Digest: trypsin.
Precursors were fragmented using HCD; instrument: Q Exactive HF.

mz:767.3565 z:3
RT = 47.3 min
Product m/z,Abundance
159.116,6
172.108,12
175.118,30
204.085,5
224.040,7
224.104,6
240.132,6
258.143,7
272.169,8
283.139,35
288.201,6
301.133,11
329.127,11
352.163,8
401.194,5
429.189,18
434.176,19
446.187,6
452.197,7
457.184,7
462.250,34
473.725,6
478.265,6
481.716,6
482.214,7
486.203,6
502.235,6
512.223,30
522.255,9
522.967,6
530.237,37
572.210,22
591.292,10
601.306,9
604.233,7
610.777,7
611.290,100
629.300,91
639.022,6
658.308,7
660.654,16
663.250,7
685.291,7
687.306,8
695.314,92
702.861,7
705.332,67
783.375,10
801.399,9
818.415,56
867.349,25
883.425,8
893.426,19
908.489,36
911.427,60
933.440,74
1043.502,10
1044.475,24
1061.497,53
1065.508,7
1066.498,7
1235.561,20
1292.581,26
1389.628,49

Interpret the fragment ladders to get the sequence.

The precursor ion at m/z 767.3565 carries charge 3+, so its neutral mass is 2299.048 Da.

The y ladder begins at 19.018 (water plus a proton) and is read from the C-terminus:
y1 175.118: +156.100 = R
y2 288.201: +113.083 = L/I
y3 462.250: +174.049 = C(+71.04)
y4 591.292: +129.042 = E
y5 705.332: +114.040 = N
y6 818.415: +113.083 = L/I
y7 933.440: +115.025 = D
y8 1061.497: +128.057 = Q
y9 1235.561: +174.064 = C(+71.04)
y10 1292.581: +57.020 = G
y11 1389.628: +97.047 = P
The last y ion falls 910.43 short of MH+, which corresponds to a stretch of undetermined residues

Starting from a proton (1.007), the b series reads from the N-terminus:
b? 429.189: +428.182 = a stretch of undetermined residues
b? 530.237: +101.048 = T
b? 629.300: +99.063 = V
b? 783.375: +154.075 = a gap that fits G + P (order open)
b? 911.427: +128.052 = Q
b? 1065.508: +154.081 = a gap that fits G + P (order open)

The steps fix <gap 428.182>TV<gap 154.075>QPGC[Propionamide]QDLNEC[Propionamide]LR, where a mass stands for residues that they leave open. L is written for L/I.

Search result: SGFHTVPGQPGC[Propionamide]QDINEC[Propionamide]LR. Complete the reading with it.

428.182 Da is SGFH, whose residues add up to 428.181.
154.075 Da is PG, whose residues add up to 154.074.
The whole peptide comes to 2299.047 Da, against 2299.048 measured.

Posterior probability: 99%
Fragment matches: 175.118 -> y1 | 283.139 -> PGQ internal | 288.201 -> y2 | 329.127 -> PGC[Propionamide] internal | 401.194 -> y6-NH3 2+ | 429.189 -> b4 | 457.184 -> QPGC[Propionamide] internal | 462.250 -> y3 | 502.235 -> a5 | 512.223 -> b5-H2O | 522.255 -> y8-H2O 2+ | 530.237 -> b5 | 572.210 -> PGC[Propionamide]QD internal | 591.292 -> y4 | 601.306 -> a6 | 611.290 -> b6-H2O | 629.300 -> b6 | 685.291 -> PGC[Propionamide]QDI internal | 695.314 -> y11 2+ | 705.332 -> y5 | 783.375 -> b8 | 801.399 -> y6-NH3 | 818.415 -> y6 | 893.426 -> b9-H2O | 911.427 -> b9 | 933.440 -> y7 | 1043.502 -> y8-H2O | 1044.475 -> y8-NH3 | 1061.497 -> y8 | 1065.508 -> b11 | 1235.561 -> y9 | 1292.581 -> y10 | 1389.628 -> y11